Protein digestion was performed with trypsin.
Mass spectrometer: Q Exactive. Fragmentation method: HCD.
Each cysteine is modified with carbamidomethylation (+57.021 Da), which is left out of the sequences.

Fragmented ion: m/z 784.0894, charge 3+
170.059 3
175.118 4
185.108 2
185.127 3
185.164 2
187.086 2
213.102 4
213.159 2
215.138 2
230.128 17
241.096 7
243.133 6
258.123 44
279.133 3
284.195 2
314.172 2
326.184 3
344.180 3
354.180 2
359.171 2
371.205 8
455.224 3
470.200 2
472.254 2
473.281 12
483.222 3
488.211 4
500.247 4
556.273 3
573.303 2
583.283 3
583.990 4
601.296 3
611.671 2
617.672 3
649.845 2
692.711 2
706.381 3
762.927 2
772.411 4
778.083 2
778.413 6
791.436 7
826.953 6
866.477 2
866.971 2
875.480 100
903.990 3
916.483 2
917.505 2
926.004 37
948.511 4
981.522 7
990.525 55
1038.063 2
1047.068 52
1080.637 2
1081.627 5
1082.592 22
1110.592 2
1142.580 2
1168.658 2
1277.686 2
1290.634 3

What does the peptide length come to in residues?
A total of 21 residues.

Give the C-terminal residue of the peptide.
Arginine, i.e. R.

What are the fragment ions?
175.12 -> y1; 473.28 -> y4; 916.48 -> y8; 1142.58 -> y10; 649.85 -> y11++; 706.38 -> y12++; 762.93 -> y13++; 791.44 -> y14++; 826.95 -> y15++; 875.48 -> y16++; 926.00 -> y17++; 990.53 -> y18++; 1047.07 -> y19++; 1082.59 -> y20++; 258.12 -> b2; 371.21 -> b3; 500.25 -> b4; 601.30 -> b5; 866.48 -> y16-H2O++; 866.97 -> y16-NH3++; 981.52 -> y18-H2O++; 1038.06 -> y19-H2O++; 583.28 -> b5-H2O; 230.13 -> a2; 472.25 -> a4; 573.30 -> a5; 778.08 -> prec-H2O+++; 778.41 -> prec-NH3+++; 185.13 -> int(AI); 215.14 -> int(IE-CO); 243.13 -> int(IE); 284.20 -> int(GLI); 314.17 -> int(AIE); 344.18 -> int(IET)

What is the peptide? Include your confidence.
WAIETPAGLIRPELQSDGQLR [99%]

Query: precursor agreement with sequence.
The computed m/z is 784.0886; the error is therefore +1.0 ppm.

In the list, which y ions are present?
y1, y4, y8, y10, y11, y12, y13, y14, y15, y16, y17, y18, y19 and y20.